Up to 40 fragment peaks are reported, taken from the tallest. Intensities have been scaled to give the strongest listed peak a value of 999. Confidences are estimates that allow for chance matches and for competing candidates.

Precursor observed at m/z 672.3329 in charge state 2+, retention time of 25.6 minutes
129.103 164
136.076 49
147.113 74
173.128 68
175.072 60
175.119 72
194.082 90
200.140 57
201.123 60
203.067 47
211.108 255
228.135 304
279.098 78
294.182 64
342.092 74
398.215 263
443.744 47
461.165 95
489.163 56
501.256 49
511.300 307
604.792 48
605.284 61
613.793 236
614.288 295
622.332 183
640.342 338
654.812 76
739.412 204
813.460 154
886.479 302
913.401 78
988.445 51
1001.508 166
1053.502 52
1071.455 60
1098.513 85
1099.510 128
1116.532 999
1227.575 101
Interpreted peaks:
* 147.11 = y1
* 398.22 = y3
* 511.30 = y4
* 640.34 = y5
* 739.41 = y6
* 886.48 = y7
* 443.74 = y7++
* 1001.51 = y8
* 501.26 = y8++
* 1116.53 = y9
* 228.14 = b2
* 129.10 = y1-H2O
* 622.33 = y5-H2O
* 1098.51 = y9-H2O
* 1099.51 = y9-NH3
* 1227.58 = y10-NH3
* 613.79 = y10-H2O++
* 614.29 = y10-NH3++
* 211.11 = b2-NH3
* 200.14 = a2
Proposed peptide: VQDDFVEIH[Carbamidomethyl]GK (prob. 75%); else other (prob. 25%)

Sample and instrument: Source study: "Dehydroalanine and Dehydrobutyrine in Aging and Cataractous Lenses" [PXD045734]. Biological source: Homo sapiens. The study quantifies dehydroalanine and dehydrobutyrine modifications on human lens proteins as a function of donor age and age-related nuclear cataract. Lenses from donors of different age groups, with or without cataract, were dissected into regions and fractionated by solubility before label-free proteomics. Conditions of this sample: material: lens fiber cells; extract: urea-insoluble fraction. Proteins were subjected to digestion with trypsin. For these measurements the instrument was Q Exactive and fragmentation was done by HCD.